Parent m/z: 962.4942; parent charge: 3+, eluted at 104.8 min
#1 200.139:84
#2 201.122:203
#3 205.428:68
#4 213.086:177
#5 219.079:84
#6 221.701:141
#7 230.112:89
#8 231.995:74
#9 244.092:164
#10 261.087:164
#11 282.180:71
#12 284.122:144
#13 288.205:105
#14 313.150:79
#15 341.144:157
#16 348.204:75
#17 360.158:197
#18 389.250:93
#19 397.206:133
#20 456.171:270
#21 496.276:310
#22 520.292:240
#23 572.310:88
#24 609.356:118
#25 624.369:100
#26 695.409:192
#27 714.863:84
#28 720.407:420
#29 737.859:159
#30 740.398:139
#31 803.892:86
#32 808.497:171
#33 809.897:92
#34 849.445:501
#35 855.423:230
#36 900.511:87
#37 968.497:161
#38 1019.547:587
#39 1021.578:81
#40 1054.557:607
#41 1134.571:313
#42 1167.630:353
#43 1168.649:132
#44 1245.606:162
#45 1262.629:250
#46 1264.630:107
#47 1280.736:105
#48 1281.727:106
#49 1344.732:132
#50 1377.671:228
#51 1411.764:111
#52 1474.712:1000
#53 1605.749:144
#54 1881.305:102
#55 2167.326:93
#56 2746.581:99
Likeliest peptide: AKPADLVIMDILMPDQDGLESIMTLR
How sure: 99%
Modifications: none; Chemical formula: C125H213N31O40S3; Theoretical neutral mass: 2884.4748 Da; Source protein: Signal transduction response regulator, receiver domain (NITMOv2_0172, A0A0K2G7M4); Protein positions: 43-68; Protein's organism: Nitrospira moscoviensis
Assigned peaks: 200.139 b_2, 201.122 internal SI, 213.086 internal PD, 244.092 internal DQ, 284.122 internal PAD, 288.205 y_2, 341.144 internal PDQ, 348.204 b_7^2, 360.158 internal IMD, 389.250 y_3, 397.206 internal PADL, 456.171 internal PDQD, 496.276 internal PADLV, 520.292 y_4, 609.356 internal PADLVI, 695.409 b_7, 720.407 y_6, 737.859 y_13^2, 808.497 b_8, 849.445 y_7, 1019.547 y_9, 1054.557 b_10, 1134.571 y_10, 1167.630 b_11, 1245.606 y_11-17, 1262.629 y_11, 1280.736 b_12, 1377.671 y_12, 1411.764 b_13, 1474.712 y_13, 1605.749 y_14

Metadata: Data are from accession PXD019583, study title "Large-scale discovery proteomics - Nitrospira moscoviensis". The origin of the sample is Nitrospira moscoviensis. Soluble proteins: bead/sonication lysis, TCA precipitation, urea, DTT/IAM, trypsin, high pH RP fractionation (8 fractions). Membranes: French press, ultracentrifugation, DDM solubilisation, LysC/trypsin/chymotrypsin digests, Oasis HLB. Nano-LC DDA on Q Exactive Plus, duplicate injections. Recorded for this sample: run type: fraction series; strain: M-1; genome: NZ_CP011801.1; material: cells; medium: NOB mineral salts medium with nitrite; setting: membrane bioreactor, steady state; extract: soluble protein fraction, high pH reversed-phase fractionated; fraction: high pH fraction 7. Protease: trypsin.